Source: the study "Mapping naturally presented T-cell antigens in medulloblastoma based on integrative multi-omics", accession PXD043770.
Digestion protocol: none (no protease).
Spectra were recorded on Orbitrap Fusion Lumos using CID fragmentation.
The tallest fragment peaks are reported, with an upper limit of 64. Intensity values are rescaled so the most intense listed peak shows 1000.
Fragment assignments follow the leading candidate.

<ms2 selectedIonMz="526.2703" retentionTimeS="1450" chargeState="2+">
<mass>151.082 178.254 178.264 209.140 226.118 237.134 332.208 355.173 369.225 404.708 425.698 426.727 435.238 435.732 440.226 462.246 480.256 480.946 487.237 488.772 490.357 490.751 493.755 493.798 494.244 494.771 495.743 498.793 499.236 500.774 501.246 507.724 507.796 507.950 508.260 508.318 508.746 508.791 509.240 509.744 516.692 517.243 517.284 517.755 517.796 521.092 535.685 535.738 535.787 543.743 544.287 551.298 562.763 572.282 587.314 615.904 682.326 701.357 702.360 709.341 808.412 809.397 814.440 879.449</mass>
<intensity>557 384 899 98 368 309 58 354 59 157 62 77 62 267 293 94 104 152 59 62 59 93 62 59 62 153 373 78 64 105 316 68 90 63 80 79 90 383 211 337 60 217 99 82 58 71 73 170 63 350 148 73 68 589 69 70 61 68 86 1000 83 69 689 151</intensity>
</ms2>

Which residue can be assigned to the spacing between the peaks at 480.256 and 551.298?
gap=71.042; residue=alanine (A); residue mass=71.037

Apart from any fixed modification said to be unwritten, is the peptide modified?
Modifications to report: none.

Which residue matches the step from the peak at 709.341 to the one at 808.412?
With a residue mass of 99.068, valine (V) matches the gap of 99.071.

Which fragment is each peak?
- 501.246: y3
- 572.282: y4
- 709.341: y5
- 355.173: y5^2+
- 808.412: y6
- 404.708: y6^2+
- 879.449: y7
- 440.226: y7^2+
- 490.751: y8^2+
- 480.256: b5
- 551.298: b6
- 435.732: b8^2+
- 226.118: b3-H2O
- 462.246: b5-H2O
- 426.727: b8-H2O^2+
- 517.755: parent-NH3^2+

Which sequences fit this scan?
{"ATAVHAYRY": "high"}

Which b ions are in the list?
b5, b6 and b8.